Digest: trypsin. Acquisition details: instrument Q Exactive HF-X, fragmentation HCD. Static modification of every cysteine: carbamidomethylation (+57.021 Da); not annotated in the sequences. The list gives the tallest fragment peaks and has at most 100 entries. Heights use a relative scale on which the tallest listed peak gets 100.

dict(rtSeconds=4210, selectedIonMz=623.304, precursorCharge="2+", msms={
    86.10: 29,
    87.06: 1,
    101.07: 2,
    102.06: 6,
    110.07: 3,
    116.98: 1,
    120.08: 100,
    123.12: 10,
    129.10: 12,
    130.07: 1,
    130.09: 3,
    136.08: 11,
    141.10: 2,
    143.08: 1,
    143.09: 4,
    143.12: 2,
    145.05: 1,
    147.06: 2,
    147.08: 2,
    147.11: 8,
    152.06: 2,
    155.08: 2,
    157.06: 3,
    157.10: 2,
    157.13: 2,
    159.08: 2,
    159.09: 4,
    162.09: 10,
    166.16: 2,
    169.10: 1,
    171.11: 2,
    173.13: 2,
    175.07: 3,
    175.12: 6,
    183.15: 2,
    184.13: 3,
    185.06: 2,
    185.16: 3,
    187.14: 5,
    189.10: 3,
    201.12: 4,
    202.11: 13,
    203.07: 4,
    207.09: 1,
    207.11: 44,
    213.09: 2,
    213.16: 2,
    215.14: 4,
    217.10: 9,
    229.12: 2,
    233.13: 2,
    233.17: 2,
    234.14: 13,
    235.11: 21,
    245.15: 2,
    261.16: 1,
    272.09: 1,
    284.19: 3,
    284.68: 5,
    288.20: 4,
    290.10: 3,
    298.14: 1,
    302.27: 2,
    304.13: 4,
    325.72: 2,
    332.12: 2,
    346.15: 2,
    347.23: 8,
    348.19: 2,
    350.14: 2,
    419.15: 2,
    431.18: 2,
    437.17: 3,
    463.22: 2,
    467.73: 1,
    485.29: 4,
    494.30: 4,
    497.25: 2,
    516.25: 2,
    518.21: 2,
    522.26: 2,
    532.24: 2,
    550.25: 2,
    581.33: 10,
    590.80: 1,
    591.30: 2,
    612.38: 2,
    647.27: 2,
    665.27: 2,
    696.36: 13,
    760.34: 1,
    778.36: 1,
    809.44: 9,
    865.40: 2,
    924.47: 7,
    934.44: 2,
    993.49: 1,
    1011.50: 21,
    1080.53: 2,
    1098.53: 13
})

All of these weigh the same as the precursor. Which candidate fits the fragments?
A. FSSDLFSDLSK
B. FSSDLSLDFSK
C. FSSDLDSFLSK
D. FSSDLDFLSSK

FSSDLDSFLSK (C). How many b and y ions does each candidate match? 11 for A, 11 for B, 14 for C and 12 for D.

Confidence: high
Matched peaks: {"147.11": "y1 +K", "234.14": "y2 +S", "347.23": "y3 +L", "494.30": "y4 +F", "581.33": "y5 +S", "696.36": "y6 +D", "809.44": "y7 +L", "924.47": "y8 +D", "1011.50": "y9 +S", "1098.53": "y10 +S", "235.11": "b2 +FS", "437.17": "b4 +SD", "550.25": "b5 +L", "665.27": "b6 +D", "129.10": "y1-H2O", "130.09": "y1-NH3", "993.49": "y9-H2O", "497.25": "y9-H2O++", "1080.53": "y10-H2O", "217.10": "b2-H2O", "304.13": "b3-H2O", "419.15": "b4-H2O", "532.24": "b5-H2O", "647.27": "b6-H2O", "207.11": "a2", "522.26": "a5", "147.08": "SS-CO internal", "157.06": "SS-H2O internal", "173.13": "LS-CO internal", "175.07": "SS internal", "185.06": "SD-H2O internal", "201.12": "LS internal", "203.07": "SD internal", "229.12": "DL internal", "233.17": "FL-CO internal", "261.16": "FL internal", "272.09": "SSD-H2O internal", "290.10": "SSD internal", "332.12": "DSF-H2O internal", "348.19": "SFL internal", "350.14": "DSF internal", "431.18": "SDLD internal", "463.22": "LDSF internal", "86.10": "L/I immonium", "120.08": "F immonium"}